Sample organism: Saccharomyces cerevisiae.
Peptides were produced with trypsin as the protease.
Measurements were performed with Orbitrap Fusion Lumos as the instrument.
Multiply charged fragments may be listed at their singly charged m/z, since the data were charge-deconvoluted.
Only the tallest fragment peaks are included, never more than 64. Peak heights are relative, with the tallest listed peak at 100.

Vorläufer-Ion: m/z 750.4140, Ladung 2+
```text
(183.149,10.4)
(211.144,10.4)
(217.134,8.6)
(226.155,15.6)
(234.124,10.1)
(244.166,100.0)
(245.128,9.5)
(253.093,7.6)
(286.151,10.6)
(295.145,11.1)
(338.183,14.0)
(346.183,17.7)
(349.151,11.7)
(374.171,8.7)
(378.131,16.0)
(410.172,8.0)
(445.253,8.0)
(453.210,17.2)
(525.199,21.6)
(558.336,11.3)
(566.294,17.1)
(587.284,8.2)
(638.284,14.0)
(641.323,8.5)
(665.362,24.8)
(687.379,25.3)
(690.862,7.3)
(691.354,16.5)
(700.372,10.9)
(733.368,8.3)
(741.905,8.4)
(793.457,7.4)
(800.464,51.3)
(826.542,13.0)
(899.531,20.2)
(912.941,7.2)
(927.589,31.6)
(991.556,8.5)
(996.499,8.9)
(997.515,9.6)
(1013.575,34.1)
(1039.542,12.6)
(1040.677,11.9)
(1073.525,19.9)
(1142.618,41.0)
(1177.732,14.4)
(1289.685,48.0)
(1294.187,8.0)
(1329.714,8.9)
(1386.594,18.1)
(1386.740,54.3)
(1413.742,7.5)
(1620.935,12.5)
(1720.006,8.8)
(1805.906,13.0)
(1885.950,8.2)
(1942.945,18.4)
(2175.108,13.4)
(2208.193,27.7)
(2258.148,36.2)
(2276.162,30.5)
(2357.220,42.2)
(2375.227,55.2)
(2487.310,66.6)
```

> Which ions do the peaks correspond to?
346.18 = y3 +GNR, 445.25 = y4 +V, 558.34 = y5 +L, 687.38 = y6 +E, 800.46 = y7 +I, 899.53 = y8 +V, 1013.58 = y9 +N, 1142.62 = y10 +E, 1289.69 = y11 +F, 1386.74 = y12 +P, 211.14 = b2 +LP, 700.37 = b6, 183.15 = a2, 741.91 = parent-NH3++, 374.17 = internal PFE, 587.28 = internal PFENV

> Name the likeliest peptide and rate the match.
LPFENVIELVGNR (prob. 99%)

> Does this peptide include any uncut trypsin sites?
No site was missed.

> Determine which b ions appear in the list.
b2 and b6.

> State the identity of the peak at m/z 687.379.
The ion at m/z 687.379 is y6, corresponding to the last 6 residues (ELVGNR), charge 1+.